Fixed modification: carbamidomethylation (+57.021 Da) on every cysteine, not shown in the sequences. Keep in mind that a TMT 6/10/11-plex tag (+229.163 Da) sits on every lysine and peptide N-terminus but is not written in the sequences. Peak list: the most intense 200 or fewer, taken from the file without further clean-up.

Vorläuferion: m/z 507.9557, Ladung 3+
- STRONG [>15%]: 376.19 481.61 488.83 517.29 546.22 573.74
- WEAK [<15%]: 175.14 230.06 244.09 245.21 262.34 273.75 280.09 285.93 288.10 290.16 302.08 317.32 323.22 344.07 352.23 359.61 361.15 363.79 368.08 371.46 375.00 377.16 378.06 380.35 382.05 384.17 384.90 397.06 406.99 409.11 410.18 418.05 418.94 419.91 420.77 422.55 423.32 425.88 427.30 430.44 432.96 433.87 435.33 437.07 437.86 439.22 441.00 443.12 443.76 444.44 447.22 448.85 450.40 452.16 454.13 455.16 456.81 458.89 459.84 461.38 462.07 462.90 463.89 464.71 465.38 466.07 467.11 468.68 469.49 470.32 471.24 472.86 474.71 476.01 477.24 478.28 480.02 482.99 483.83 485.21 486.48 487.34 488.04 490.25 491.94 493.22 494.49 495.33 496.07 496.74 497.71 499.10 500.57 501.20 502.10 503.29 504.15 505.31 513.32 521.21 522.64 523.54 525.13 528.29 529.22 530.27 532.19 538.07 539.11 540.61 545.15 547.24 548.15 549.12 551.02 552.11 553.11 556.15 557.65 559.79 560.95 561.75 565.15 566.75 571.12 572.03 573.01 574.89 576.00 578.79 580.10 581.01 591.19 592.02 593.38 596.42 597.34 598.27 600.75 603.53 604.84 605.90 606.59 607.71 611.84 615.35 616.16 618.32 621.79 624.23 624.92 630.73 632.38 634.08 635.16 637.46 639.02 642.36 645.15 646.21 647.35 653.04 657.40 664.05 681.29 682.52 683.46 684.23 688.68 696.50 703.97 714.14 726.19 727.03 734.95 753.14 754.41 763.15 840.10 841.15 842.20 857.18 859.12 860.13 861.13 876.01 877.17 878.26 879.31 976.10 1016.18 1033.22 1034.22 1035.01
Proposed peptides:
#1 STSEENVGIK (99%)
Chemical formula: C59[13C]8H114N14[15N]2O23; Bond coverage: 4 of 9; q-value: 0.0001; Protein: Glomulin (Glmn, Q8BZM1); Residues: 587-596; Neutral mass: 1520.845 Da; Stretches of unproven order: S1-N6
Identified fragments: y1 376.19, y3 546.22, y4²⁺ 323.22, b6 877.17, b6²⁺ 439.22, b7²⁺ 488.83, b8 1033.22, b8²⁺ 517.29, b9²⁺ 573.74, precursor-H2O³⁺ 502.10, y1 isotope 377.16, y3 isotope 547.24, b6 isotope 878.26, b8 isotope 1034.22

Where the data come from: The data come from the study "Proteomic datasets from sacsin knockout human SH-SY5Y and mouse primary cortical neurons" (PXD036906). The biological material was derived from Mus musculus. Proteins were subjected to digestion with trypsin. The spectra were recorded with CID fragmentation. The fragment scans are low resolution (about ±0.5 m/z).